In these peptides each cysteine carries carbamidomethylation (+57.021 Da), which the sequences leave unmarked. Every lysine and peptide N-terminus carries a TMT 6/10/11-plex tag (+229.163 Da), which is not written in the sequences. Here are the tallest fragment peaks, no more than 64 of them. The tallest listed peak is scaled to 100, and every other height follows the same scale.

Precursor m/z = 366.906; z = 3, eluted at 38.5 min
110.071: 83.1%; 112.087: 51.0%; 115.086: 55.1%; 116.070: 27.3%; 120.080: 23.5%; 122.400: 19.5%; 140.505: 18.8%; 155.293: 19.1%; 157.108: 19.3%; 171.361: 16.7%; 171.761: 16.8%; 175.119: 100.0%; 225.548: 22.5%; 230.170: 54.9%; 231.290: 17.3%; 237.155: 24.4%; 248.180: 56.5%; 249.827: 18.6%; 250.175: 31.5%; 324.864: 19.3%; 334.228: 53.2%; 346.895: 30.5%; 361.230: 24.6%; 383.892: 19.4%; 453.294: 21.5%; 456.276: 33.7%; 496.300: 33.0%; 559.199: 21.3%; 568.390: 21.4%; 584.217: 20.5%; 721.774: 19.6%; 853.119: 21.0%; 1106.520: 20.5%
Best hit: none found
Precursor neutral mass: 1097.696 Da

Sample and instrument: Source species: Homo sapiens. The protein sample was treated with trypsin for digestion. Run on Q Exactive.